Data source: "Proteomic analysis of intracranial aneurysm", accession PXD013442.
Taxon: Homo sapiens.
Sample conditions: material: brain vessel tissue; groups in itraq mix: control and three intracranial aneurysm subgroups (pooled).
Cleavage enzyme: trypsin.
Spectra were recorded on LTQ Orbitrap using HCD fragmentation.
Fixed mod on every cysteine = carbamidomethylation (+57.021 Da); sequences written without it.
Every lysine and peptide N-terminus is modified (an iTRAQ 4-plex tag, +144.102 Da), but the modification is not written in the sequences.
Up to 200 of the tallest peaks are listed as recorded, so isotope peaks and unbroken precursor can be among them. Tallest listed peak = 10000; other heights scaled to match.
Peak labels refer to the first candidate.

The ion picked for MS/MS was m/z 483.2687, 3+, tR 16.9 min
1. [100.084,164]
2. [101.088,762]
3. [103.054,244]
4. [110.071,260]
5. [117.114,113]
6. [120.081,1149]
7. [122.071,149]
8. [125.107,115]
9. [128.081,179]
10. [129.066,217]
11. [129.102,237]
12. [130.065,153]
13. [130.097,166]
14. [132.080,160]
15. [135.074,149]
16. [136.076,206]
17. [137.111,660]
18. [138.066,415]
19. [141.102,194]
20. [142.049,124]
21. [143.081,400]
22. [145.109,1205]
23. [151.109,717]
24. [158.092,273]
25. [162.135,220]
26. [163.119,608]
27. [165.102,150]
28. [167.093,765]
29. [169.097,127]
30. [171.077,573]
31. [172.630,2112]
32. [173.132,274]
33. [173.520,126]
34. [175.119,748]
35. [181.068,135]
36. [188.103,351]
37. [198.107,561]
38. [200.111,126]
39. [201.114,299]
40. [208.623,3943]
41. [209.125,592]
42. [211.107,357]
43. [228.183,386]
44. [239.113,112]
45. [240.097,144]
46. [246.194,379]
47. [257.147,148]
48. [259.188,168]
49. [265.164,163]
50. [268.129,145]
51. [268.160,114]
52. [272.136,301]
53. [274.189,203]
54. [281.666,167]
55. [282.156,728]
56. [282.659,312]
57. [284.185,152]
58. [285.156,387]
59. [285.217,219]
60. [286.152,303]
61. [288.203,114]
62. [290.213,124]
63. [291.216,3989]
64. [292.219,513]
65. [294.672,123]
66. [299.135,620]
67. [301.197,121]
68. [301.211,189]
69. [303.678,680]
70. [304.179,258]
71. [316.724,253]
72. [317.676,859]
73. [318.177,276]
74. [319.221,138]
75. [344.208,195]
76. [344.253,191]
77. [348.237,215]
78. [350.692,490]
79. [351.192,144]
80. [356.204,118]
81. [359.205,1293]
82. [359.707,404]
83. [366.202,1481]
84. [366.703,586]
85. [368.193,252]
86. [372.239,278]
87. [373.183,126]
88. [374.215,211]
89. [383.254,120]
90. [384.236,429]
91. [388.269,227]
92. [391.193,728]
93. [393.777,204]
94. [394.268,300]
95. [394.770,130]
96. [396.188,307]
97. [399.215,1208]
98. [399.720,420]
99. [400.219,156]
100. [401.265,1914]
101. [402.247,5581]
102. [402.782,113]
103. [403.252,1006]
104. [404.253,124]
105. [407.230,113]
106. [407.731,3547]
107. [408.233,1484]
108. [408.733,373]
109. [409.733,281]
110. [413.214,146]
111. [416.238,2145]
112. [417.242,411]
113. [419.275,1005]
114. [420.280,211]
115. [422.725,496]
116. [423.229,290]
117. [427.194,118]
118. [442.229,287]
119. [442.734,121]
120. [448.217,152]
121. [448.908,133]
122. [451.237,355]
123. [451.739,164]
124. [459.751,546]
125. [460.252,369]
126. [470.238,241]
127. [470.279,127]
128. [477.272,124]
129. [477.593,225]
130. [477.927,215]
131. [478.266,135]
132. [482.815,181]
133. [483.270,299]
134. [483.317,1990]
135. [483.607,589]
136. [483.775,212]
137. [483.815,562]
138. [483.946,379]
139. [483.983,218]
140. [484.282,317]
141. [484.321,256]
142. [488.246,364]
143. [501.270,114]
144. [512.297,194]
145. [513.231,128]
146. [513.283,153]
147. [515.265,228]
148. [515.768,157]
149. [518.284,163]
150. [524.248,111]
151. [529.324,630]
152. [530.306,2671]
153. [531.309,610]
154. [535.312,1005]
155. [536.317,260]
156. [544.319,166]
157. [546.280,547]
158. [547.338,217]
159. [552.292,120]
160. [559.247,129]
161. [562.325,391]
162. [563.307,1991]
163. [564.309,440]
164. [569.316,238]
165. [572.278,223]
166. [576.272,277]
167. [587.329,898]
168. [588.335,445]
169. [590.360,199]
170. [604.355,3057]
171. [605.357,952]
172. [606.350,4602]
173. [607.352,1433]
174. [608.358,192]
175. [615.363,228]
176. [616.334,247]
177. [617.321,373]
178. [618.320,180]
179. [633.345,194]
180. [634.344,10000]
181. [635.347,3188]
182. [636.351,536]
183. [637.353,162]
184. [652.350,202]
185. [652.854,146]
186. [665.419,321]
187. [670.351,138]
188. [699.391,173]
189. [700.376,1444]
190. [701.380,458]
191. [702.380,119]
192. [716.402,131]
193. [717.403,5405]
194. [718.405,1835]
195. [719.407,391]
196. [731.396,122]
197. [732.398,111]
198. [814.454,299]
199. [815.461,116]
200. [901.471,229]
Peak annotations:
b4	634.344
y2-NH3	402.247
y5	717.403
a4	606.350
y1	291.216
b2²⁺	208.623
y6²⁺	407.731
b4 iso1	635.347
y4	604.355
y3-NH3	530.306
b2	416.238
b3	563.307
y2-H2O	401.265
y5 iso1	718.405
y6²⁺ iso1	408.233
b5²⁺	366.202
y5-NH3	700.376
a4 iso1	607.352
y5²⁺	359.205
b2-NH3	399.215
intact tag	145.109
imm F	120.081
y2-NH3 iso1	403.252
y2	419.275
a3	535.312
y4 iso1	605.357
y4-NH3	587.329
b4²⁺	317.676
b3²⁺	282.156
b1²⁺	151.109
y3-H2O	529.324
int P[+15.9949]GQ	299.135
y3-NH3 iso1	531.309
b2²⁺ iso1	209.125
b5²⁺ iso1	366.703
int P[+15.9949]G	171.077
b3-NH3	546.280
b4 iso2	636.351
y1 iso1	292.219
b6²⁺	422.725
y5-NH3²⁺	350.692
y5-NH3 iso1	701.380
y4-NH3 iso1	588.335
b3 iso1	564.309
b2 iso1	417.242
y5²⁺ iso1	359.707
int P[+15.9949]G-CO	143.081
y5 iso2	719.407
y6²⁺ iso2	408.733
b4-NH3	617.321
int PP[+15.9949]	211.107
b7²⁺	451.237
b3²⁺ iso1	282.659
int PP[+15.9949]GQ	396.188
precursor³⁺	483.270
y6	814.454
b6²⁺ iso1	423.229
b7-H2O²⁺	442.229
b4²⁺ iso1	318.177
a3 iso1	536.317
b4-H2O	616.334
b7	901.471
b8²⁺	515.265
precursor-NH3³⁺	477.593
y3	547.338
precursor-NH3³⁺ iso1	477.927
y2 iso1	420.280
y1-NH3	274.189
int AP-CO	141.102
a4 iso2	608.358
b1	301.211
b4-NH3 iso1	618.320
b7²⁺ iso1	451.739
b4 iso3	637.353
b8²⁺ iso1	515.768
b2-NH3 iso1	400.219
int PP[+15.9949]G	268.129
y5-NH3²⁺ iso1	351.192
precursor-NH3³⁺ iso2	478.266
int AP	169.097
b2-NH3²⁺	200.111
y2-NH3 iso2	404.253
b5	731.396
b7-H2O²⁺ iso1	442.734
y5-NH3 iso2	702.380
int P[+15.9949]GQQ	427.194
y6 iso1	815.461
tag reporter	117.114
int PP[+15.9949]GQQ	524.248
b5 iso1	732.398
Sequence: RDFAPP[+15.9949]GQQK, probability 90%
Mods: oxidation on P6
Elemental formula: C58[13C]6H102N18[15N]2O18
Matched intensity: 74%
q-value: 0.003
Protein match: Voltage-gated monoatomic cation channel TMEM109 (TMEM109, Q9BVC6)
Protein positions: 37-46
Taxon: Homo sapiens
Stretches of unproven order: none